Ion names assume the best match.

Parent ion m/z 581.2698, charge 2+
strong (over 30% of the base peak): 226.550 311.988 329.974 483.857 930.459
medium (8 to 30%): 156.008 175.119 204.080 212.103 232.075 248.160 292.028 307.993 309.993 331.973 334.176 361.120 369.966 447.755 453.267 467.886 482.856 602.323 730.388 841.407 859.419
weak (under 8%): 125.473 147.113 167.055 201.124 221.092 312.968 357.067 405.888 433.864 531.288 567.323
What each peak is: y1 +R (175.119); y4 +ENI (531.288); y5 +A (602.323); y6 +Q (730.388); y7 +E (859.419); y8 +A (930.459); b2 +AC[Carbamidomethyl] (232.075); y7-H2O (841.407); a2 (204.080); int C[Carbamidomethyl]AE (361.120)
Assignment: AC[Carbamidomethyl]AEQAENIR - confident
PTMs: carbamidomethylation on C2; Formula: C45H76N16O18S; Mass error: +0.5 ppm; Matched intensity: 30%; Backbone bonds with an ion: 6 of 9; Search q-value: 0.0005; Protein match: J domain-containing protein (FOMPIDRAFT_1163660, S8E3M0); Residues: 49-58

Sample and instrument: The material is from Fomitopsis pinicola. The peptides come from proteins digested with trypsin. Mass spectrometer: Orbitrap Exploris 480.